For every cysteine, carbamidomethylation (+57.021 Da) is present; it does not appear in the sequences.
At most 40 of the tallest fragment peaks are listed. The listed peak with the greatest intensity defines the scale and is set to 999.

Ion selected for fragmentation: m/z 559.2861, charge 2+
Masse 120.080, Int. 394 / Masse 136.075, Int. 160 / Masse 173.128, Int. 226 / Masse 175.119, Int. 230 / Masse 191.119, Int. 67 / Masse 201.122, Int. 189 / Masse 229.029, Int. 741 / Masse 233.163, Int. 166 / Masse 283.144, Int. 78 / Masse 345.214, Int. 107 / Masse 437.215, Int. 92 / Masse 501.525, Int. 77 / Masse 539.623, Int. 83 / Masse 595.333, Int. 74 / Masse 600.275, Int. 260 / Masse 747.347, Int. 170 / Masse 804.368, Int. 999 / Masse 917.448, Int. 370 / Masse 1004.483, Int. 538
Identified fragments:
804.368	y6
1004.483	y8
120.080	Imm-F
917.448	y7
600.275	y4
175.119	y1
173.128	a2
201.122	b2
747.347	y5
136.075	Imm-Y
437.215	y3
First choice: LSLGFYFDR
Estimated confidence: 99%
Close rivals: none
PTMs: none
Formula: C54H76N12O14
Calculated mass: 1116.5604 Da
Precursor error: -2.5 ppm
Share of listed intensity explained: 72%
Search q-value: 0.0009
Source protein: Ferritin light chain (FTL, P02792)
Location: 32-40
Precursor neutral mass: 1116.558 Da
Stretches of unproven order: F7-D8

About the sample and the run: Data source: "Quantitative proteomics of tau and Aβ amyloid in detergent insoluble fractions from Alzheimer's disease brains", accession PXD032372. Sample source (organism): Homo sapiens. Sample conditions: material: frontal cortex; clinical group: Alzheimer's disease. Peptides were produced with trypsin as the protease. Instrument used: Orbitrap Eclipse. Fragmentation used: HCD.